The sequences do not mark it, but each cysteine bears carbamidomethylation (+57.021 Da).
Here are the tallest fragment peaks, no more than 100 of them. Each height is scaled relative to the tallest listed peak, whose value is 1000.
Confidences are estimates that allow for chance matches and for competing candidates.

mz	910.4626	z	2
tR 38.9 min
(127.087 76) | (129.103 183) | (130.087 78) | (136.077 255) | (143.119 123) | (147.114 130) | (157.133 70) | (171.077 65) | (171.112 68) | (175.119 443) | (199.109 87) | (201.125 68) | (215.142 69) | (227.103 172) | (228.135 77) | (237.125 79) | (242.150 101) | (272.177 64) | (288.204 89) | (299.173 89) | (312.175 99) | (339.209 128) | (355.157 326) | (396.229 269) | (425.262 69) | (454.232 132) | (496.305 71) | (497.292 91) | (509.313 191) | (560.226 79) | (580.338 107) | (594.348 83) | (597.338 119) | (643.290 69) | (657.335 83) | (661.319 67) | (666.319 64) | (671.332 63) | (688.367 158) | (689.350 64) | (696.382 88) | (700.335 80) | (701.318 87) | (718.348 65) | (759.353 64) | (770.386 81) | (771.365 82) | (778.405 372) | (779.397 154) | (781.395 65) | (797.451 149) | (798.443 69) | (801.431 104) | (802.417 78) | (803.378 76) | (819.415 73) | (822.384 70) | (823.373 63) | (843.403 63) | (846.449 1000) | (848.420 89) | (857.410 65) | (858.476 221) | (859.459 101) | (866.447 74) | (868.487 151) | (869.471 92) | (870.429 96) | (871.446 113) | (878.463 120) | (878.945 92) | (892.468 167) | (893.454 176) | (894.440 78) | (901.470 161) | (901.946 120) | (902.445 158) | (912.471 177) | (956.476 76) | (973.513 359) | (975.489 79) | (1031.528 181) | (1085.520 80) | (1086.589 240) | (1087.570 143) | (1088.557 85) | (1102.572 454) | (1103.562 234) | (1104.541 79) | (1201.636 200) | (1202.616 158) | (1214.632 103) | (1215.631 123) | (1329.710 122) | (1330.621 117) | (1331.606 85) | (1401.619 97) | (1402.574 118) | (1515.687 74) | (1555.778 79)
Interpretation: YTPEQVAM[+31.9898]ATVTALHR
Confidence: 90%
Next best: none in contention
Modified residues: dioxidation on M8 | Chemical formula: C78H126N22O26S | Precursor error: +9.5 ppm | Matched intensity: 28% | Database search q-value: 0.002 | Source protein: Fructose-bisphosphate aldolase B (ALDOB, P05062) | Protein positions: 244-259 | Species: Homo sapiens | Measured neutral mass: 1818.911 Da | Order taken from the database: Y1-T2, P3-E4, T10-V11
Assignments: 136.077 = imm. Y, 175.119 = y1, 237.125 = a2, 299.173 = internal QVA, 312.175 = y2, 425.262 = y3, 454.232 = internal PEQV, 496.305 = y4, 597.338 = y5, 700.335 = b6-H2O, 701.318 = b6-NH3, 718.348 = b6, 771.365 = b7-H2O, 778.405 = y14++, 797.451 = y7, 868.487 = y8, 901.946 = parent-NH3++, 902.445 = parent-NH3++ iso1, 1031.528 = y9, 1085.520 = y10-NH3, 1102.572 = y10, 1201.636 = y11, 1329.710 = y12, 1555.778 = y14

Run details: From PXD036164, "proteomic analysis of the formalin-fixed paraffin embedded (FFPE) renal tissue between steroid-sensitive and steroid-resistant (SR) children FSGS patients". Derived from Homo sapiens. Recorded for this sample: material: kidney biopsy, formalin-fixed paraffin-embedded; clinical group: focal segmental glomerulosclerosis (children). Enzyme: trypsin. Setup: Q Exactive HF, HCD.